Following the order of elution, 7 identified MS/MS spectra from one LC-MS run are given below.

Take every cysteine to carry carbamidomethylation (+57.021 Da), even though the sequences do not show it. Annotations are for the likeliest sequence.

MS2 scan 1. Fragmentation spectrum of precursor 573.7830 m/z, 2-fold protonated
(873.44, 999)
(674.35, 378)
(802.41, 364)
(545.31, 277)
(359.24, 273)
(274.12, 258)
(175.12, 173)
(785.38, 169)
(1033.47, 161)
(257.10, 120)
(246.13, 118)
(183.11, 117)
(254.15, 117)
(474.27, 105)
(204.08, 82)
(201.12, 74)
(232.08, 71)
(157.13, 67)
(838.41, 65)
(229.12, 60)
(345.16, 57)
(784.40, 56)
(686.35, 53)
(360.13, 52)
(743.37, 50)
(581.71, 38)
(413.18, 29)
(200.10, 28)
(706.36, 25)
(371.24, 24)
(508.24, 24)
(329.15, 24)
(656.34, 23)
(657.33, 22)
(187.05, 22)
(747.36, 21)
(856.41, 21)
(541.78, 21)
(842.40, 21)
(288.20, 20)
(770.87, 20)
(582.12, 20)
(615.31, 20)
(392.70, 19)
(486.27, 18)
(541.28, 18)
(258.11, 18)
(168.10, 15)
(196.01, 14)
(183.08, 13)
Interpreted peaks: 175.12 (y1), 288.20 (y2), 359.24 (y3), 474.27 (y4), 545.31 (y5), 674.35 (y6), 802.41 (y7), 873.44 (y8), 1033.47 (y9), 274.12 (b2), 345.16 (b3), 656.34 (y6-H2O), 784.40 (y7-H2O), 785.38 (y7-NH3), 392.70 (y7-H2O++), 856.41 (y8-NH3), 508.24 (y9-H2O++), 246.13 (a2), 200.10 (internal AQ), 204.08 (internal CA-CO), 232.08 (internal CA), 258.11 (internal QE), 329.15 (internal AQE), 360.13 (internal CAQ)
Best candidate: LCAQEADALR
Conf.: 99%
Competing matches: none

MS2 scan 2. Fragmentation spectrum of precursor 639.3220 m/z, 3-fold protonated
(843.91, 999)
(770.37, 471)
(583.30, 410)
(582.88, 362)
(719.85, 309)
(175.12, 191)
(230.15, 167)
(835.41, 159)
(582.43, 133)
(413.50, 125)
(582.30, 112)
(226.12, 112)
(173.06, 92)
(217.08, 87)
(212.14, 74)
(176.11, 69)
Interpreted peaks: 175.12 (y1), 583.30 (y10++), 719.85 (y13++), 770.37 (y14++), 843.91 (y15++), 230.15 (b2), 212.14 (b2-H2O), 217.08 (internal TD)
Best candidate: TKFTGTDSSIEYSARPR
Conf.: 90%
Competing matches: none

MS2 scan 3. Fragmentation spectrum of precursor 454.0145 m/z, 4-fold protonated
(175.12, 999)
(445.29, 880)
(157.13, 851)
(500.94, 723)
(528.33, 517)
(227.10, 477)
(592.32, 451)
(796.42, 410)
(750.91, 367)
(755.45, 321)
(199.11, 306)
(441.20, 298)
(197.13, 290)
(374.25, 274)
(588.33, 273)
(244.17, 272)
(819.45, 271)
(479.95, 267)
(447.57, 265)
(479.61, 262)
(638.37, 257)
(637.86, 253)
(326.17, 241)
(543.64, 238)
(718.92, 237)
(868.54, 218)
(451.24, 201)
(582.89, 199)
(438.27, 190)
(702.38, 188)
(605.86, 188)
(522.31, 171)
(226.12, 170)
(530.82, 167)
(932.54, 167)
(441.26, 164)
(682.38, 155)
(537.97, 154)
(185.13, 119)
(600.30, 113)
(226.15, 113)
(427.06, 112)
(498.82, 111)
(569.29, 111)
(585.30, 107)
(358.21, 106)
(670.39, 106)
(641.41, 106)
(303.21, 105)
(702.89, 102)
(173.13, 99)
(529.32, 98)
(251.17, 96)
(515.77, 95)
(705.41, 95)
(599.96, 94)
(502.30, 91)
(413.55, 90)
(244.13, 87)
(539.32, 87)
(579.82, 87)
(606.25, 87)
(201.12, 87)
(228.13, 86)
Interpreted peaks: 175.12 (y1), 303.21 (y2), 374.25 (y3), 445.29 (y4), 592.32 (y5), 705.41 (y6), 819.45 (y7), 932.54 (y8), 530.82 (y9++), 588.33 (y10++), 637.86 (y11++), 702.38 (y12++), 750.91 (y13++), 500.94 (y13+++), 543.64 (y14+++), 185.13 (b2), 539.32 (b5), 441.26 (b8++), 755.45 (y7-CH4SO), 868.54 (y8-CH4SO), 498.82 (y9-CH4SO++), 522.31 (y9-NH3++), 579.82 (y10-NH3++), 605.86 (y11-CH4SO++), 670.39 (y12-CH4SO++), 718.92 (y13-CH4SO++), 197.13 (b4-NH3++), 157.13 (a2), 199.11 (internal PE-CO), 226.15 (internal KP), 227.10 (internal PE), 228.13 (internal LN), 244.13 (internal DK), 326.17 (internal PEV), 441.20 (internal PEVD), 569.29 (internal PEVDK), 682.38 (internal PEVDKL), 638.37 (y11++ 13C)
Best candidate: ALKPEVDKLNIM[Oxidation]AAKR
Conf.: 99%
Competing matches: none

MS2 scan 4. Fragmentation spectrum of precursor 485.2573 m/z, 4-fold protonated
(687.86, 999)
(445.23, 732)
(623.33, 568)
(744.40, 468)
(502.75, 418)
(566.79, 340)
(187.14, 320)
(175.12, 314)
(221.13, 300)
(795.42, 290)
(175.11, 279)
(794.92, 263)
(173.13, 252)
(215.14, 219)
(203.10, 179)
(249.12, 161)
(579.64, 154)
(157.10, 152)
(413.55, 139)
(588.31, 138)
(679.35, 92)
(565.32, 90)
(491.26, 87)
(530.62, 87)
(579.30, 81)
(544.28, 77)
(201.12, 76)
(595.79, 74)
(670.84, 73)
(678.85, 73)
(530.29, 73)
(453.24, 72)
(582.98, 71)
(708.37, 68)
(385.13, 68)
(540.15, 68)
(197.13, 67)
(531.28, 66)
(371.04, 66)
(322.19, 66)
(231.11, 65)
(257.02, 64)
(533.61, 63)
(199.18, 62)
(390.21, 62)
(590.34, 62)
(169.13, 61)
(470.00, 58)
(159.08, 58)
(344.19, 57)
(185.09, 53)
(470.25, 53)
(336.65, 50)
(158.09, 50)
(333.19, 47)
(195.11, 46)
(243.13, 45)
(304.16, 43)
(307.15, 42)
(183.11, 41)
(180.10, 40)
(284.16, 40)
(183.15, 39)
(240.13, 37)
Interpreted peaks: 175.12 (y1), 333.19 (y3), 491.26 (y5), 445.23 (y9++), 502.75 (y10++), 566.79 (y11++), 623.33 (y12++), 687.86 (y13++), 744.40 (y14++), 794.92 (y15++), 530.29 (y15+++), 579.30 (y16+++), 203.10 (b2), 158.09 (y1-NH3), 678.85 (y13-H2O++), 679.35 (y13-NH3++), 185.09 (b2-H2O), 175.11 (a2), 159.08 (internal AS), 187.14 (internal TI-CO), 197.13 (internal TI-H2O), 215.14 (internal TI), 221.13 (internal TF-CO), 231.11 (internal TF-H2O), 243.13 (internal IE), 249.12 (internal TF), 530.62 (y15+++ 13C), 579.64 (y16+++ 13C), 795.42 (y15++ 13C)
Best candidate: TTFTIEIKDGRGQASTGR
Conf.: 99%
Competing matches: none

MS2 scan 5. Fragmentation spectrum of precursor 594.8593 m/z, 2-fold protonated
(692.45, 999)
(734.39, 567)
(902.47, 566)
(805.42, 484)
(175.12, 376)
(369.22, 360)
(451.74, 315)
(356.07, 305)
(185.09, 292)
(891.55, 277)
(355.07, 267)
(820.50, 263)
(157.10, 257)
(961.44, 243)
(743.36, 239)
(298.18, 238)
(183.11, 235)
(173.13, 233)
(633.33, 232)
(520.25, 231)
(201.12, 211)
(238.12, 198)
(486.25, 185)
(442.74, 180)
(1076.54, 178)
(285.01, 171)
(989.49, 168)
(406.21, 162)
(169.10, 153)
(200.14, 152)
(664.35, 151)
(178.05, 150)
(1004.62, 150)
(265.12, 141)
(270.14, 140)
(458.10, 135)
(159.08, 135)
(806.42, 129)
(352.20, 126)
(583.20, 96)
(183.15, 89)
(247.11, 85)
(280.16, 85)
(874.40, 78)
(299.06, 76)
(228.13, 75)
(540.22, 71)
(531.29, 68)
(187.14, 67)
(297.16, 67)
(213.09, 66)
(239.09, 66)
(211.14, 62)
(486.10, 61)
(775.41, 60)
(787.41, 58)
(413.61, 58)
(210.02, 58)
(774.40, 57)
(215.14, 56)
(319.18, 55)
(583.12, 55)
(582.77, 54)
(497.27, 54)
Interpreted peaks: 175.12 (y1), 692.45 (y6), 891.55 (y8), 1004.62 (y9), 185.09 (b2), 298.18 (b3), 369.22 (b4), 497.27 (b5), 820.50 (b8), 352.20 (y3-NH3), 280.16 (b3-H2O), 157.10 (a2), 297.16 (internal AQP)
Best candidate: SPLAQPILPPR
Conf.: 99%
Competing matches: none

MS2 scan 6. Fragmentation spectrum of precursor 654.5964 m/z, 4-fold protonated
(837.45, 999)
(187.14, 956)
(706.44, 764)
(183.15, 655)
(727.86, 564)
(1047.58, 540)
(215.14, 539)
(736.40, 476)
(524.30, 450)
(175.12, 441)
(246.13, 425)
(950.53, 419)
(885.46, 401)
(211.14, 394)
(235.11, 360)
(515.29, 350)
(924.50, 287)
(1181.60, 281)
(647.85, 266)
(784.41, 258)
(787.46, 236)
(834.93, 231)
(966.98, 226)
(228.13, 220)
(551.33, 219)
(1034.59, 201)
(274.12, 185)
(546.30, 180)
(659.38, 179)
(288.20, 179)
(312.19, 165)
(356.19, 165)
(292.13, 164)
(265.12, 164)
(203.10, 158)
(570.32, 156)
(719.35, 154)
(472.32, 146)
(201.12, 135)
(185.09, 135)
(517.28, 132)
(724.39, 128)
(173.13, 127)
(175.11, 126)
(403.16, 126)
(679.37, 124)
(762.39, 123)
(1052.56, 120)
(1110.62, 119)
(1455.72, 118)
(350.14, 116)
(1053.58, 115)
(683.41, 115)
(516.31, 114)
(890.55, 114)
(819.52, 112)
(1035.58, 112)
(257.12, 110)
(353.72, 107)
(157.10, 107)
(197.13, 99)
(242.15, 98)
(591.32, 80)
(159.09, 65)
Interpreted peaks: 175.12 (y1), 546.30 (y4), 659.38 (y5), 924.50 (y7), 1052.56 (y8), 1181.60 (y9), 647.85 (y10++), 727.86 (y11++), 784.41 (y12++), 834.93 (y13++), 885.46 (y14++), 966.98 (y15++), 215.14 (b2), 570.32 (b5), 683.41 (b6), 719.35 (y11-NH3++), 197.13 (b2-H2O), 187.14 (a2), 356.19 (internal VQQ), 403.16 (internal CIE)
Best candidate: TLVQQLYTTLCIEQHQLNKER
Conf.: 99%
Competing matches: none

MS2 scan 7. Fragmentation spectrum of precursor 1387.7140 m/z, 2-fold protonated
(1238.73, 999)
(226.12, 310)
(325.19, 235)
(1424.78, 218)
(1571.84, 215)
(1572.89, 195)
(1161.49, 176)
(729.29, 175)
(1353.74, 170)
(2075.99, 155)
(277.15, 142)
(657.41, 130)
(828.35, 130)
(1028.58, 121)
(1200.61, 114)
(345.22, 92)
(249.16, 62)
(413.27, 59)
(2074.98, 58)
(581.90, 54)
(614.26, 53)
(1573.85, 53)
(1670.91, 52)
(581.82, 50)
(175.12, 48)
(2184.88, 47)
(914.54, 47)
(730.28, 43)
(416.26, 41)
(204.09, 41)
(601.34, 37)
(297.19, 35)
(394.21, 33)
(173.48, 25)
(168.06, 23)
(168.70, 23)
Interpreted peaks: 175.12 (y1), 345.22 (y3), 416.26 (y4), 657.41 (y6), 914.54 (y9), 1028.58 (y10), 1238.73 (y12), 1353.74 (y13), 1424.78 (y14), 1571.84 (y15), 1670.91 (y16), 2074.98 (y19), 277.15 (b2), 601.34 (b5), 249.16 (a2), 226.12 (internal PQ), 325.19 (internal VPQ), 614.26 (internal PQVCE), 729.29 (internal PQVCED)
Best candidate: IYVPQVCEDVFADPLNSAVQLAGLR
Conf.: 99%
Competing matches: none

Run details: This one is from Mus musculus. Sample conditions: strain: conditionally immortalized mouse podocyte line; material: differentiated podocytes (cultured cells); treatment: dasatinib; dose: 2 µM; time: 1 h treatment; extract: phosphotyrosine immunoprecipitation, in-gel trypsin digest. Proteolysis was carried out with trypsin. Acquisition was done on Q Exactive.